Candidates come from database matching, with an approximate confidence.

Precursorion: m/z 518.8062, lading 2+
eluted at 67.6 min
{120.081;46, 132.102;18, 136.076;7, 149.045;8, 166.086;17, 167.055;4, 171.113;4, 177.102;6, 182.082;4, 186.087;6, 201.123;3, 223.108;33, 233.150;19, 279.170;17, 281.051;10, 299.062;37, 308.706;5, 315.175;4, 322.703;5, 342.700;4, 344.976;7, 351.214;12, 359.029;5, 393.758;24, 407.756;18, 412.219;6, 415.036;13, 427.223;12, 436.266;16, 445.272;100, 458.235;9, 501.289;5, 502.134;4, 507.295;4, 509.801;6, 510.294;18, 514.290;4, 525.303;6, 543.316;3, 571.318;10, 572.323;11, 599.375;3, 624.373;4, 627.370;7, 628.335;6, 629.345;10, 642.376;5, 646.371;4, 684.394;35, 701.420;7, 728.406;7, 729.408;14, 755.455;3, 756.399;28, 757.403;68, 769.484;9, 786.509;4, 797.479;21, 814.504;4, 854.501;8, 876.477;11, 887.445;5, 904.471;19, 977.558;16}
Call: RRAFIGIGF (99%)
Theoretical neutral mass: 1035.5978 Da; Backbone bonds with an ion: 4 of 8; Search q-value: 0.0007; Precursor neutral mass: 1035.598 Da; Order not fixed by the main ion series: R1-I5
Matched peaks:
120.081 immonium F
166.086 y1
223.108 y2
322.703 b5(2+)
342.700 b6-NH3(2+)
351.214 b6(2+)
407.756 b7(2+)
436.266 b8(2+)
509.801 p-H2O(2+)
510.294 p-NH3(2+)
514.290 b4-NH3
627.370 b5-NH3
684.394 b6-NH3
701.420 b6
786.509 a7
797.479 b7-NH3
814.504 b7
854.501 b8-NH3

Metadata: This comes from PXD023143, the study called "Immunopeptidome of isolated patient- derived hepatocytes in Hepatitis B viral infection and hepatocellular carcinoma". Species sampled: Homo sapiens. The sample: extract: HLA-I bound peptides (immunoprecipitation). The spectra come from peptides that were not subjected to protease digestion. The instrument was Orbitrap Fusion Lumos, and the fragmentation method was HCD.